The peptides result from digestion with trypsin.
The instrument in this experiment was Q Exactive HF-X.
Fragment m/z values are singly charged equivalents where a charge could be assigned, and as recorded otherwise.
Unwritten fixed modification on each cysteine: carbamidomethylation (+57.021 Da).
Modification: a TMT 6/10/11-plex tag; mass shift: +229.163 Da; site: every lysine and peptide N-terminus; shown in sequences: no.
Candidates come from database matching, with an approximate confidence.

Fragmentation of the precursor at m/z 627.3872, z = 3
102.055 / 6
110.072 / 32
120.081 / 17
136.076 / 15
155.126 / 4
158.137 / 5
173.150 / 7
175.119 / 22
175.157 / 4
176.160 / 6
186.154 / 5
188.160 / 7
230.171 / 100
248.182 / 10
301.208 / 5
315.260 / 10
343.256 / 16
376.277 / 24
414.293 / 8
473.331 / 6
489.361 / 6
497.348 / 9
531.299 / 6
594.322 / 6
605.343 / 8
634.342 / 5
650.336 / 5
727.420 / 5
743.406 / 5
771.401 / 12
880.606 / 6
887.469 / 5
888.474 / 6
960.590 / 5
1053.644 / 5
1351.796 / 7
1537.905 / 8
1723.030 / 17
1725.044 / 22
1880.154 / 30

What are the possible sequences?
LAQETDIFKK (0.99)

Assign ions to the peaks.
{"tag ion": 230.171, "parent+": 1880.154, "y1+": 376.277, "imm F": 120.081, "b1+": 343.256, "a1+": 315.260, "y4++": 497.348, "y9+": 1537.905, "b2+": 414.293, "imm E": 102.055, "y3+": 880.606, "b6+": 887.469}